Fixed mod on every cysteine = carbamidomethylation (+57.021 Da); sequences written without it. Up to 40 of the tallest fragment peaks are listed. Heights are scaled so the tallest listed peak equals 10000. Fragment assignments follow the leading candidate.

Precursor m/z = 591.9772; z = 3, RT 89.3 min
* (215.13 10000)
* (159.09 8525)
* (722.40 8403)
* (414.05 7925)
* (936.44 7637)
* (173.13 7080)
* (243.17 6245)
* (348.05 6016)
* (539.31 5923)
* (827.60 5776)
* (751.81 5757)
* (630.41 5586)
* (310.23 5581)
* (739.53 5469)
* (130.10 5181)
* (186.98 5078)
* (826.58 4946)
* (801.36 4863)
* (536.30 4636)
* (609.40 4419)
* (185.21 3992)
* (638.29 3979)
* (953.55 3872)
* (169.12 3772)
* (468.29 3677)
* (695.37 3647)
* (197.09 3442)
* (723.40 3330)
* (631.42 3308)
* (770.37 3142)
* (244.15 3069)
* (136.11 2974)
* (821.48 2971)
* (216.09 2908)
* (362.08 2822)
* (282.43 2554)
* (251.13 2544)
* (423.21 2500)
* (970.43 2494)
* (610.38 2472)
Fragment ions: y2 310.23, y4 468.29, y5 539.31, y6 638.29, y7 739.53, y9 953.55, b2 251.13, b5 536.30, b6 722.40, b6 2+ 362.08, b7 821.48, b8 936.44, Imm-Y 136.11, Imm-W 159.09, b6 isotope 723.40
Best match: HLDLGWVDVTVASAYK
Est. probability: 99%
Modified residues: none
Molecular formula: C82H124N20O24
Error: +0.0 ppm
Share of listed intensity explained: 38%
Bond coverage: 10 of 15
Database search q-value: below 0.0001
From protein: Aminotransferase class V (MSMEI_0952, I7FXD8)
Position in protein: 178-193
Organism: Mycolicibacterium smegmatis
Order taken from the database: H1-L2, D3-G5, S13-A14, Y15-K16

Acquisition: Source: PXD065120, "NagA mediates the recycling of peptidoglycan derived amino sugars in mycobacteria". Organism of origin: Mycolicibacterium smegmatis. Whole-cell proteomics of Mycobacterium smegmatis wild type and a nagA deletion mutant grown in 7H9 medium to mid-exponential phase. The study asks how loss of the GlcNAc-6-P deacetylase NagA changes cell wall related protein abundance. The sample: material: whole cells; medium: Middlebrook 7H9; time: mid-exponential phase (OD600 0.8); genotype: wild type. Proteolysis: trypsin. Run on Orbitrap Fusion. Fragment m/z values are accurate only to about 0.5.